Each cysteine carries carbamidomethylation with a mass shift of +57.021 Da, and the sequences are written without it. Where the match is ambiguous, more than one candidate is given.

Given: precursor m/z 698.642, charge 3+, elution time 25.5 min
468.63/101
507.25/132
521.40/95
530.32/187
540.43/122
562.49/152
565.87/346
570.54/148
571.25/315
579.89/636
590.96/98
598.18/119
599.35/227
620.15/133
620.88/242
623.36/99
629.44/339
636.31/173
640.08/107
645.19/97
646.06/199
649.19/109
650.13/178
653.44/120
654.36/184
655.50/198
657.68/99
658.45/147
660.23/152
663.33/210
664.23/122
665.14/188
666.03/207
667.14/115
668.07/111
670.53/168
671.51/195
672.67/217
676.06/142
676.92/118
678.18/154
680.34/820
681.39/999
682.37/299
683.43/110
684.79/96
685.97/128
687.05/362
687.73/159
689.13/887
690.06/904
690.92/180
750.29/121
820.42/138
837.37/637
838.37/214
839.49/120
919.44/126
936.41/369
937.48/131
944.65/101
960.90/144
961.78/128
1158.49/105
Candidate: ATDDNKGNENVVSNEM[+15.9949]ANR
Posterior probability: 99%
Not ruled out: n/a
PTMs: oxidation on M16
Molecular formula: C80H132N28O36S
Theoretical neutral mass: 2092.9080 Da
Matched intensity: 23%
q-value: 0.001
Taxon: Magallana gigas
Neutral mass: 2092.904 Da
Stretches of unproven order: A1-K6, G7-N8, E9-N10, M16-R19
Interpreted peaks:
y4: 507.25
b10²⁺: 530.32
b11²⁺: 579.89
b12²⁺: 629.44
y5: 636.31
y11²⁺: 640.08
b6: 645.19
y6: 750.29
y7: 837.37
y7 M+1: 838.37
y8-NH3: 919.44
y8: 936.41
y8 M+1: 937.48
b11: 1158.49

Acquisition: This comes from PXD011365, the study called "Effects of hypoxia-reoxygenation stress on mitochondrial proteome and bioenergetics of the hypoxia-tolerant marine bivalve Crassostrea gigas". The sample was sourced from Magallana gigas. The protein sample was treated with trypsin for digestion. Fragmentation method: CID. Low-resolution MS/MS; allow 0.5 m/z on fragment masses.